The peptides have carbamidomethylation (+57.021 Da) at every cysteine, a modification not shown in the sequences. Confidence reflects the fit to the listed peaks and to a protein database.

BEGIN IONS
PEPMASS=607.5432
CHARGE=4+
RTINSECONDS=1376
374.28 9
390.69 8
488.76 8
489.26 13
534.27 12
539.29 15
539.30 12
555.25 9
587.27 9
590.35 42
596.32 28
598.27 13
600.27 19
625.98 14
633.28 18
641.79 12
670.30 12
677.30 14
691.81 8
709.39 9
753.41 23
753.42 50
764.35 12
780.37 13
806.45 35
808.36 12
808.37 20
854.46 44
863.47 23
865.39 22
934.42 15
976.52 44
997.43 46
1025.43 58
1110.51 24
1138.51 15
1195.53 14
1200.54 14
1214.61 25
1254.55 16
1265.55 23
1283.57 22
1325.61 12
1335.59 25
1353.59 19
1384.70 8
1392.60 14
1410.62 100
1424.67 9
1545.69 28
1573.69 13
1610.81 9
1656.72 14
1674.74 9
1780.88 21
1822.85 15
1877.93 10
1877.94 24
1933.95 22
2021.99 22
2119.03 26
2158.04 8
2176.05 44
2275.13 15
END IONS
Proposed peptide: VGGDRDAHGCIGSAGYTYSQ[+0.9840]VKK - 65%
Observed mass: 2426.144 Da
Labelled peaks:
y3+: 374.28
y5+: 590.35
y6+: 753.42
y7+: 854.46
b6+: 600.27
b8+: 808.37
b9+: 865.39
b10+: 1025.43
b11+: 1138.51
b12+: 1195.53
b12++: 598.27
b13++: 641.79
b14+: 1353.59
b14++: 677.30
b15+: 1410.62
b16+: 1573.69
b17+: 1674.74
y11-H2O+: 1214.61
y13-H2O+: 1384.70
b13-NH3++: 633.28
b14-H2O+: 1335.59
b15-H2O+: 1392.60
b17-H2O+: 1656.72
a8+: 780.37
a10+: 997.43
a11+: 1110.51
a14+: 1325.61
a16+: 1545.69

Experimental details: Sampled organism(s): Chryseobacterium nematophagum. Sample conditions: material: culture supernatant (secreted proteins); time: overnight culture; extract: TCA precipitation. Enzymatic digestion was performed using trypsin. These spectra were measured on timsTOF HT.